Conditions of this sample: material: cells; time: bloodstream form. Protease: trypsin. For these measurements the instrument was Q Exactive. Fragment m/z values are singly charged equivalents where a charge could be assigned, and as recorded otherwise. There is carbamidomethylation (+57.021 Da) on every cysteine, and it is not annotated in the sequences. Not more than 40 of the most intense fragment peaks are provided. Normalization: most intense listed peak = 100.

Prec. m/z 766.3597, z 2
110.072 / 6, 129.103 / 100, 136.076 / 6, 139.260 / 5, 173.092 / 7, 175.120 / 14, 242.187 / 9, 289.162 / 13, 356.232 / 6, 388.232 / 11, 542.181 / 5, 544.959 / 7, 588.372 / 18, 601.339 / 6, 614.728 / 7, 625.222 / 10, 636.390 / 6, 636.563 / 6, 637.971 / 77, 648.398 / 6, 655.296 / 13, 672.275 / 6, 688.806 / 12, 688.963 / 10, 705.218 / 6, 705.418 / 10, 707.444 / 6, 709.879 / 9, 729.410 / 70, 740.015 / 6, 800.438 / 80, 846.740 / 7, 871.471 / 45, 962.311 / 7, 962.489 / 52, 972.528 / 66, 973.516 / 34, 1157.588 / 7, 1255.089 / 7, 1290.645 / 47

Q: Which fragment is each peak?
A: 175.120 is y(1)+; 289.162 is y(3)+; 388.232 is y(4)+; 601.339 is y(7)+; 729.410 is y(9)+; 800.438 is y(10)+; 871.471 is y(11)+; 972.528 is y(12)+; 1157.588 is y(15)+; 542.181 is b(7)-H2O+

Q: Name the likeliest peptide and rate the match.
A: SDGDGGATAAGAAAAVGGR
Conf.: secure

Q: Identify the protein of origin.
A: DNA topoisomerase 2 (TOP2, P12531), residues 1170 to 1188.